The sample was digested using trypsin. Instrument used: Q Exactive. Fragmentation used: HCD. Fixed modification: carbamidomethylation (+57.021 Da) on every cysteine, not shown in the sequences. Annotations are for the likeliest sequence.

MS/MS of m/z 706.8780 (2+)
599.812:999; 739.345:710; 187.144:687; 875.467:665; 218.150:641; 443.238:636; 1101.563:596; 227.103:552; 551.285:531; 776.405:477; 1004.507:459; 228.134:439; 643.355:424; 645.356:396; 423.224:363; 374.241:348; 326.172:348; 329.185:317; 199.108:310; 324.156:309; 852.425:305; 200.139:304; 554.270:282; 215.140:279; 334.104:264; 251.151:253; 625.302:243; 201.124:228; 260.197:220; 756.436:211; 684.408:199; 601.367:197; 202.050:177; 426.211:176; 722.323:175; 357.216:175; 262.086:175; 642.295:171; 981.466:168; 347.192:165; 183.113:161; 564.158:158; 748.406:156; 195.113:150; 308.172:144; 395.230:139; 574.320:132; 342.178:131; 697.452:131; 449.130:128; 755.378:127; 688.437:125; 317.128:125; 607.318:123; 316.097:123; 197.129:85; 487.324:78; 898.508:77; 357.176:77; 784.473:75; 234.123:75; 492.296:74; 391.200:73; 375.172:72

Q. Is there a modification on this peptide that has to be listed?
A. No modifications to list.

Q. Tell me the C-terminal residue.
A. Lysine, written K.

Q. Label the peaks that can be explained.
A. 599.812: y(11)^2, 187.144: a(2), 875.467: y(8), 218.150: y(2), 1101.563: y(10), 551.285: y(10)^2, 776.405: y(7), 1004.507: y(9), 645.356: y(6), 423.224: internal PPEV, 326.172: internal PEV, 329.185: y(3)-H2O, 324.156: internal PPE, 200.139: y(2)-H2O, 554.270: internal PPEVM, 215.140: b(2), 625.302: internal PPEVMA, 201.124: y(2)-NH3, 642.295: internal PEVMAN, 347.192: y(3), 574.320: y(5), 317.128: internal MAN, 197.129: b(2)-H2O, 357.176: internal NIE

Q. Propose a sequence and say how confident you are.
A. TLPPEVMANIEAK
Confidence: confident